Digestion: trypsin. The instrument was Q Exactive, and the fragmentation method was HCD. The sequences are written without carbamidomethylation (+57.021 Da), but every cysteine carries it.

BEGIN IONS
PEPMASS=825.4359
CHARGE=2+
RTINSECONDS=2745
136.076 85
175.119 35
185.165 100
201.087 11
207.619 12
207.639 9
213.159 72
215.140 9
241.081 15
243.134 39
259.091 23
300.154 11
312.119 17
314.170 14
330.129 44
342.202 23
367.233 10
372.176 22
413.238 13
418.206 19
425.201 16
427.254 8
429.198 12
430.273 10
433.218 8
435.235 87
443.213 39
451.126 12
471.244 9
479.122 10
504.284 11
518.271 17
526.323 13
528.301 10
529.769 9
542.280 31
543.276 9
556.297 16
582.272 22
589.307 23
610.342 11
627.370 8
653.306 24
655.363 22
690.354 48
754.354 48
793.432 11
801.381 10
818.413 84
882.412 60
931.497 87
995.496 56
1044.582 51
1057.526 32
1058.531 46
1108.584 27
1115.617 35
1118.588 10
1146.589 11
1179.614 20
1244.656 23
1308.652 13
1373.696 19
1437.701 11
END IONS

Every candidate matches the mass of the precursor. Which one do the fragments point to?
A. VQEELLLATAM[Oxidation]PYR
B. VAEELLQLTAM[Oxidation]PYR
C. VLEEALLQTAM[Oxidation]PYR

Which one? C, VLEEALLQTAM[Oxidation]PYR. Compare the matched b and y ions: 5 for A, 11 for B and 16 for C.

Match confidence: 99%
Labelled peaks: Y immonium at 136.08 | y1 at 175.12 | a2 at 185.17 | internal EA at 201.09 | b2 at 213.16 | internal LE-CO at 215.14 | internal EE-H2O at 241.08 | internal LE at 243.13 | internal EE at 259.09 | internal EEA-H2O at 312.12 | internal EAL at 314.17 | internal EEA at 330.13 | b3 at 342.20 | internal LEE at 372.18 | y3-NH3 at 418.21 | internal EALL at 427.25 | y3 at 435.24 | internal LEEA at 443.21 | b4 at 471.24 | y4-CH4SO at 518.27 | b5 at 542.28 | y4 at 582.27 | y5-CH4SO at 589.31 | a6 at 627.37 | y5 at 653.31 | b6 at 655.36 | y6-CH4SO at 690.35 | y6 at 754.35 | precursor-CH4SO^2 at 793.43 | y7-CH4SO at 818.41 | y7 at 882.41 | y8-CH4SO at 931.50 | y8 at 995.50 | y9-CH4SO at 1044.58 | y9 at 1108.58 | y10-CH4SO at 1115.62 | y10 at 1179.61 | y11-CH4SO at 1244.66 | y11 at 1308.65 | y12-CH4SO at 1373.70 | y12 at 1437.70